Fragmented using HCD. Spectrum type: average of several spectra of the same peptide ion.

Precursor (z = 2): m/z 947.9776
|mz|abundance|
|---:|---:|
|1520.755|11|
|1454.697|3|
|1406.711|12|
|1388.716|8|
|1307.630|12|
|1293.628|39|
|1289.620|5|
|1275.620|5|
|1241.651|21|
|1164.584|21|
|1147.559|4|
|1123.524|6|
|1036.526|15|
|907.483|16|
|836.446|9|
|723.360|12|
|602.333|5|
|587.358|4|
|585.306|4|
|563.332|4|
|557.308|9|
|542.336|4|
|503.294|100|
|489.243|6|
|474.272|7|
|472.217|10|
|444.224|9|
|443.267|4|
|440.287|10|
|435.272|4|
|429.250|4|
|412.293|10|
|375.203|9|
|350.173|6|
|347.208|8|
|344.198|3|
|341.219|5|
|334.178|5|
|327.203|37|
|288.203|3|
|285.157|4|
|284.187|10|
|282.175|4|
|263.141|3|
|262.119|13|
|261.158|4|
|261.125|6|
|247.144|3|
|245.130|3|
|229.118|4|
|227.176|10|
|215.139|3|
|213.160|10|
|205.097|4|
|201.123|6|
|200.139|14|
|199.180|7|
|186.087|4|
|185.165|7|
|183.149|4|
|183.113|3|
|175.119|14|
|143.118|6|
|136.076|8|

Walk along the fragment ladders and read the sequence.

The precursor appears at m/z 947.9776 with charge 2+; its neutral mass is 1893.941 Da.

The y-ion series, read from the C-terminus, with a start of 19.018 (water plus a proton):
y1 175.119: +156.101 = R
y2 288.203: +113.084 = L/I
y3 435.272: +147.069 = F
y4 563.332: +128.060 = Q
y ion 723.360: +160.028 = a gap that could be C + G
y ion 836.446: +113.086 = L/I
y ion 907.483: +71.037 = A
y ion 1036.526: +129.043 = E
y ion 1164.584: +128.058 = Q
y ion 1293.628: +129.044 = E
y ion 1406.711: +113.083 = L/I
y ion 1520.755: +114.044 = N
Interval from the last y ion to the full peptide (MH+): 374.19 = a gap of unknown composition

Take a proton (1.007) as the start and read the b series from the N-terminus:
b2 205.097: +204.090 = a gap that could be F + G
b3 262.119: +57.022 = G
b4 375.203: +113.084 = L/I
b5 489.243: +114.040 = N
b6 602.333: +113.090 = L/I

Combined: <204.090>GLNLEQEAL<160.028>QFLR. These steps give only the mass of each gap. Each L may be isoleucine.

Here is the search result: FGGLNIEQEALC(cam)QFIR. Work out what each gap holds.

- FG: calculated 204.090, observed 204.090
- C(cam): calculated 160.031, observed 160.028
Total: 1893.941 Da calculated, 1893.941 Da from the precursor.

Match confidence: 99%
Fragment annotation: 175.119 y1 | 288.203 y2 | 435.272 y3 | 563.332 y4 | 723.360 y5 | 836.446 y6 | 907.483 y7 | 1036.526 y8 | 1164.584 y9 | 1293.628 y10 | 1406.711 y11 | 1520.755 y12 | 205.097 b2 | 262.119 b3 | 375.203 b4 | 489.243 b5 | 602.333 b6 | 1147.559 y9-NH3 | 1275.620 y10-H2O | 472.217 b5-NH3 | 585.306 b6-NH3 | 347.208 a4 | 285.157 internal-GLN | 341.219 internal-LNI